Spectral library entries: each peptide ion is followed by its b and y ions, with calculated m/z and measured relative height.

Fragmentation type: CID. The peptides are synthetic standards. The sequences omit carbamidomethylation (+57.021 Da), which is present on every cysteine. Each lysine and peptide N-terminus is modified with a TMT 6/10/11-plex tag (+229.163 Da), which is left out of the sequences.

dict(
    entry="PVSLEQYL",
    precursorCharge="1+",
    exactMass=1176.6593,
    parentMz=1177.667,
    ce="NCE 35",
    mz=[426.291, 513.323, 626.407, 755.450, 883.509, 1046.572],
    y=[14, 19, 20, 62, 100, 97],
    ion=["b_2", "b_3", "b_4", "b_5", "b_6", "b_7"]
)

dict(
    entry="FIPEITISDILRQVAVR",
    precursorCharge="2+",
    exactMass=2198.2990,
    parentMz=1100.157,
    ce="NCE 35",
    mz=[345.224, 377.239, 444.293, 477.814, 490.323, 572.352, 685.909, 716.418, 728.453, 742.451, 814.485, 829.502, 841.537, 855.499, 878.514, 912.041, 928.048, 930.550, 954.621, 963.567, 1013.101, 1043.634, 1130.666, 1156.680, 1245.693, 1269.764, 1358.777, 1370.811, 1471.861, 1483.896, 1627.962, 1709.991, 1756.021, 1823.075, 1855.089, 1926.126],
    y=[1, 36, 2, 5, 68, 8, 1, 31, 2, 19, 1, 15, 4, 39, 4, 8, 6, 11, 100, 20, 25, 13, 6, 6, 91, 4, 5, 7, 4, 13, 5, 26, 1, 4, 2, 2],
    ion=["y_3", "b_1", "y_4", "y_8^2+", "b_2", "y_5", "y_12^2+", "b_4", "y_6", "y_13^2+", "b_12^2+", "b_5", "y_7", "y_15^2+", "b_13^2+", "y_16^2+", "b_14^2+", "b_6", "y_8", "b_15^2+", "b_16^2+", "b_7", "b_8", "y_10", "b_9", "y_11", "b_10", "y_12", "b_11", "y_13", "b_12", "y_15", "b_13", "y_16", "b_14", "b_15"]
)

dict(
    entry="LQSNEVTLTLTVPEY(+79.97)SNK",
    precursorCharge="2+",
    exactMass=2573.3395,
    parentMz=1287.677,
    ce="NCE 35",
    mz=[376.276, 471.313, 490.319, 558.345, 577.351, 672.388, 801.430, 820.380, 837.931, 887.466, 900.499, 949.423, 951.987, 1001.547, 1009.008, 1046.476, 1052.524, 1114.631, 1116.554, 1145.544, 1215.678, 1246.592, 1328.762, 1359.676, 1429.810, 1460.724, 1528.878, 1573.808, 1625.931, 1674.855, 1754.974, 1773.924],
    y=[6, 2, 3, 1, 2, 3, 9, 6, 2, 1, 16, 9, 2, 14, 2, 100, 2, 19, 6, 20, 17, 25, 13, 10, 12, 12, 8, 4, 1, 8, 2, 2],
    ion=["y_1", "b_2", "y_2", "b_3", "y_3", "b_4", "b_5", "y_4", "y_12^2+", "y_13^2+", "b_6", "y_5", "y_14^2+", "b_7", "y_15^2+", "y_6", "y_16^2+", "b_8", "y_17^2+", "y_7", "b_9", "y_8", "b_10", "y_9", "b_11", "y_10", "b_12", "y_11", "b_13", "y_12", "b_14", "y_13"]
)

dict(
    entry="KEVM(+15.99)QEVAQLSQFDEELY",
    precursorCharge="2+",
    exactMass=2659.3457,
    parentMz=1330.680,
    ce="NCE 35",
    mz=[587.428, 716.471, 759.424, 815.539, 859.482, 943.404, 962.575, 997.045, 1030.436, 1054.559, 1090.633, 1119.080, 1143.520, 1183.601, 1219.676, 1240.143, 1271.579, 1318.744, 1389.781, 1517.840, 1570.727, 1630.924, 1717.956, 1846.014, 1993.083],
    y=[9, 12, 22, 28, 9, 9, 9, 17, 12, 52, 14, 17, 16, 100, 19, 41, 5, 5, 24, 31, 2, 29, 9, 5, 2],
    ion=["b_1", "b_2", "b_9^2+", "b_3", "b_11^2+", "y_7", "b_4", "b_13^2+", "y_8", "b_14^2+", "b_5", "b_15^2+", "y_9", "b_16^2+", "b_6", "b_17^2+", "y_10", "b_7", "b_8", "b_9", "y_13", "b_10", "b_11", "b_12", "b_13"]
)

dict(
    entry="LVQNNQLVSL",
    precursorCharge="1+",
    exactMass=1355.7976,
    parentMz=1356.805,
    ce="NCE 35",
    mz=[442.323, 570.381, 684.424, 798.467, 926.526, 1039.610, 1138.678, 1225.710],
    y=[3, 6, 6, 9, 27, 54, 100, 33],
    ion=["b_2", "b_3", "b_4", "b_5", "b_6", "b_7", "b_8", "b_9"]
)